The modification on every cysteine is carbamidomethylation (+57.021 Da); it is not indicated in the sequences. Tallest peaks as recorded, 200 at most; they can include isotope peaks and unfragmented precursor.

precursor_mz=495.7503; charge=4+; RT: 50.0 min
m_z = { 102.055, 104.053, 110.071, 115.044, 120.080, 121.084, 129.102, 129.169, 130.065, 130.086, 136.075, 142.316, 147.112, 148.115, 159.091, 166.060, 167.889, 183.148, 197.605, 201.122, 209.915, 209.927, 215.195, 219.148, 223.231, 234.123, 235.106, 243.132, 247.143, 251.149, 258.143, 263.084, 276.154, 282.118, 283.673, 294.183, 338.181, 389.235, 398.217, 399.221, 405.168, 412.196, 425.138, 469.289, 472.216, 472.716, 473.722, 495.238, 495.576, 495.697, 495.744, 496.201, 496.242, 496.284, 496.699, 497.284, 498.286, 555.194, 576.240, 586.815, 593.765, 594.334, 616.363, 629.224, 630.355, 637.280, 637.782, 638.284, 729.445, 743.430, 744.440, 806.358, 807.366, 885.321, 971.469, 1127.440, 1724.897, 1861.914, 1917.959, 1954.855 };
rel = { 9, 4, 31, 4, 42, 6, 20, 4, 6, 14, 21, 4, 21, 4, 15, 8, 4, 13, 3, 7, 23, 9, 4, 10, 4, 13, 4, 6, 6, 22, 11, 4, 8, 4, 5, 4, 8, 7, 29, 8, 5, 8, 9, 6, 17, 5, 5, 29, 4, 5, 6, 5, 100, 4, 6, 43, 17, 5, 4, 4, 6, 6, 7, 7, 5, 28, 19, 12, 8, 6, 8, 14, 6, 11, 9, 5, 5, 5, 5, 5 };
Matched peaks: 147.112 y1+ +K, 276.154 y2+ +E, 389.235 y3+ +L, 806.358 y7+, 472.216 y8++ +H, 593.765 y10++ +GW, 637.280 y11++ +S, 251.149 b2+ +IH, 398.217 b3+ +F, 594.334 b5+ +VP, 129.102 y1-H2O+, 130.086 y1-NH3+, 258.143 y2-H2O+, 130.065 y2-NH3++, 495.744 p++++, 201.122 int IS, 219.148 int FV-CO, 243.132 int LE, 247.143 int FV, 102.055 immonium E, 104.053 immonium M, 110.071 immonium H, 120.080 immonium F, 159.091 immonium W, 121.084 immonium F isotope, 148.115 y1+ isotope, 399.221 b3+ isotope, 472.716 y8++ isotope, 637.782 y11++ isotope, 638.284 y11++ 2nd isotope, 807.366 y7+ isotope
Peptide matches:
1. IHFVPISGWHGDNMLEK (prob. 99%)
Modifications: none
Elemental formula: C91H134N24O24S
Precursor mass error: -0.1 ppm
Matched intensity: 45%
Backbone bonds with an ion: 10 of 16
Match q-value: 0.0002

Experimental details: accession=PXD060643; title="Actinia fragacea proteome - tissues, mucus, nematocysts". The sample was sourced from Actinia fragacea. Sample conditions: extract: SDT buffer protein extract, trypsin digest. The proteins had been digested by trypsin. Note that the instrument was Q Exactive HF.